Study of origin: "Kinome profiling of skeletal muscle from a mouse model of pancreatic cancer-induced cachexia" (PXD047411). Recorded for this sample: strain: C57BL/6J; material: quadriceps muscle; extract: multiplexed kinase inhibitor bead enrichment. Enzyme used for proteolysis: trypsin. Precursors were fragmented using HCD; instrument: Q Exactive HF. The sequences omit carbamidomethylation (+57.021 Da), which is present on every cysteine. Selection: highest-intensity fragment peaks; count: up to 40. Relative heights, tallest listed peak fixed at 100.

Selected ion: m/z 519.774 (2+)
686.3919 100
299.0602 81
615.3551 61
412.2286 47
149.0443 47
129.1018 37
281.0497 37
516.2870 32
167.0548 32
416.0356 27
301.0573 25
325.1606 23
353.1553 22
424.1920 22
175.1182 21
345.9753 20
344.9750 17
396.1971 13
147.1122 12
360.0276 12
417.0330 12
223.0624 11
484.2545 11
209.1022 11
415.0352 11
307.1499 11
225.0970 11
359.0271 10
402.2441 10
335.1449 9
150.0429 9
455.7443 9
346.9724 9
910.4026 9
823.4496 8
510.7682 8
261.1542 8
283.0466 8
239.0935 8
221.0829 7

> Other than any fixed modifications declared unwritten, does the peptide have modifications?
No, none to report.

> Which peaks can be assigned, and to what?
175.1182 y1 +R, 402.2441 y4 +GVA, 516.2870 y5 +N, 615.3551 y6 +V, 686.3919 y7 +A, 823.4496 y8 +H, 412.2286 y8^2, 455.7443 y9^2 +S, 484.2545 y10^2 +G, 353.1553 b4, 424.1920 b5 +A, 335.1449 b4-H2O, 325.1606 a4, 396.1971 a5, 510.7682 parent-H2O^2, 209.1022 internal-HA, 225.0970 internal-SH

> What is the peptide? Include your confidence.
1. AGSHAVNGVAR, 0.99

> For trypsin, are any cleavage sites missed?
Zero missed sites.

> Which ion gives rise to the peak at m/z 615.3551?
Peak m/z 615.3551 -> y6: the last 6 residues (VNGVAR), charge 1+.